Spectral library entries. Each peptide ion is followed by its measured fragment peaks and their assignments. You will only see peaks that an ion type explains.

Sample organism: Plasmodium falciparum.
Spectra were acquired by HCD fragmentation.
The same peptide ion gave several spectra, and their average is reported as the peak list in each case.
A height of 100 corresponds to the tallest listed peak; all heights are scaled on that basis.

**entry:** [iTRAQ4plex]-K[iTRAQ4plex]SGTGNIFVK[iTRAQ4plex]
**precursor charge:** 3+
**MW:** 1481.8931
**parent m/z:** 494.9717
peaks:
145.109;6.5 = cleaved tag
274.188;2.3 = y(1)-17
281.183;2.3 = b(3)^2
291.215;50.6 = y(1)
322.702;5.9 = b(4)-18^2
331.707;2.6 = b(4)^2
351.213;4.3 = b(5)-18^2
360.218;5.8 = b(5)^2
390.283;66.6 = y(2)
408.234;6.8 = b(6)-18^2
417.240;100.0 = b(6)^2
417.307;2.2 = b(1)
464.776;1.5 = b(7)-18^2
473.782;20.1 = b(7)^2
488.966;3.5 = parent-18^3
489.297;16.1 = parent-17^3
519.342;1.7 = y(3)-18
537.352;77.3 = y(3)
538.803;2.8 = b(8)-17^2
547.321;3.3 = b(8)^2
561.359;1.6 = b(3)
633.407;1.8 = y(4)-17
644.399;4.4 = b(4)-18
650.437;8.5 = y(4)
701.418;1.7 = b(5)-18
719.429;4.4 = b(5)
805.479;1.8 = a(6)
815.463;1.7 = b(6)-18
821.501;1.8 = y(6)
833.473;36.5 = b(6)
918.562;1.9 = a(7)
946.557;3.9 = b(7)
Match probability: 0.99

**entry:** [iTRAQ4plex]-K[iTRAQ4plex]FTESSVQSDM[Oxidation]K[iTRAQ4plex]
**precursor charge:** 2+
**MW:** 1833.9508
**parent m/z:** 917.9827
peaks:
145.109;12.3 = cleaved tag
291.215;24.7 = y(1)
374.253;29.4 = y(2)-64
417.308;6.9 = b(1)
438.253;15.3 = y(2)
640.313;4.5 = y(4)
794.466;5.8 = b(4)
881.505;5.8 = b(5)
885.986;100.0 = parent-64^2
908.978;10.8 = parent-18^2
968.532;5.6 = b(6)
977.499;4.1 = y(8)-64
1041.501;4.8 = y(8)
1049.578;6.0 = b(7)-18
1195.666;4.5 = b(8)
1354.658;5.1 = y(11)-64
1397.706;15.2 = b(10)
Match probability: 0.99

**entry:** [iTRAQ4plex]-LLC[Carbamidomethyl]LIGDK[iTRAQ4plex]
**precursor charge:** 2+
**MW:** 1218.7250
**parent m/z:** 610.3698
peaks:
145.109;24.7 = cleaved tag
230.198;5.1 = a(1)
258.193;4.7 = b(1)
274.188;3.9 = y(1)-17
291.215;100.0 = y(1)
371.276;4.7 = b(2)
387.206;3.1 = internal LC[Carbamidomethyl]L
406.242;9.9 = y(2)
463.263;44.2 = y(3)
503.315;8.3 = a(3)
576.347;37.0 = y(4)
616.394;3.6 = a(4)
644.390;13.7 = b(4)
689.431;15.3 = y(5)
757.473;4.4 = b(5)
849.461;17.5 = y(6)
929.525;6.1 = b(7)
962.546;14.6 = y(7)
Match probability: 0.99

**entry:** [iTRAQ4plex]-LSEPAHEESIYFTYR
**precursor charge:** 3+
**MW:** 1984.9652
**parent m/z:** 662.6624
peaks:
102.055;8.4 = immonium E
110.072;100.0 = immonium H
136.076;23.8 = immonium Y
145.109;18.7 = cleaved tag
158.093;4.1 = y(1)-17
173.129;2.9 = internal SI-28
175.119;14.4 = y(1)
201.124;4.2 = internal SI
227.104;3.1 = internal EP
230.199;4.9 = a(1)
239.115;3.3 = internal HE-28
249.099;3.7 = internal HE-18
258.194;10.5 = b(1)
259.094;2.7 = internal EE
267.110;7.0 = internal HE
311.140;2.9 = internal YF
321.157;5.5 = y(2)-17
338.184;4.1 = y(2)
345.227;4.5 = b(2)
390.214;23.1 = b(6)^2
422.204;3.7 = y(3)-17
439.231;5.8 = y(3)
446.275;4.3 = a(3)
454.735;20.0 = b(7)^2
456.260;3.8 = b(3)-18
474.270;41.4 = b(3)
519.257;15.8 = b(8)^2
553.767;19.2 = b(9)-18^2
562.773;12.9 = b(9)^2
571.323;16.2 = b(4)
586.301;12.6 = y(4)
610.309;4.6 = b(10)-18^2
614.365;9.0 = a(5)
642.360;61.5 = b(5)
656.661;5.2 = parent-18^3
672.816;7.0 = y(10)^2
749.364;23.2 = y(5)
756.863;3.3 = y(12)^2
862.449;7.7 = y(6)
949.481;17.8 = y(7)
1078.524;15.9 = y(8)
1189.558;2.8 = y(9)-18
1207.567;12.9 = y(9)
Match probability: 0.99

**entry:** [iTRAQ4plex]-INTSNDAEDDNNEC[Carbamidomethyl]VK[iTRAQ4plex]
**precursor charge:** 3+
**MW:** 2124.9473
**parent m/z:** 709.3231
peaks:
102.055;9.1 = immonium E
145.109;16.7 = cleaved tag
184.072;8.1 = internal SN-18
202.083;6.0 = internal SN
216.099;5.9 = internal NT
226.083;5.8 = internal NE-18
229.094;13.4 = internal NN
230.078;14.6 = internal ND
244.094;5.7 = internal NE
258.194;5.8 = b(1)
291.216;100.0 = y(1)
372.238;9.1 = b(2)
390.285;33.2 = y(2)
455.276;11.3 = b(3)-18
473.287;10.0 = b(3)
542.308;6.9 = b(4)-18
550.316;34.0 = y(3)
560.319;8.1 = b(4)
656.352;4.6 = b(5)-18
661.351;14.4 = y(4)-18
674.363;10.1 = b(5)
679.360;13.0 = y(4)
772.364;6.6 = b(6)-17
789.391;44.6 = b(6)
793.403;7.8 = y(5)
860.428;14.8 = b(7)
989.471;8.7 = b(8)
Match probability: 0.99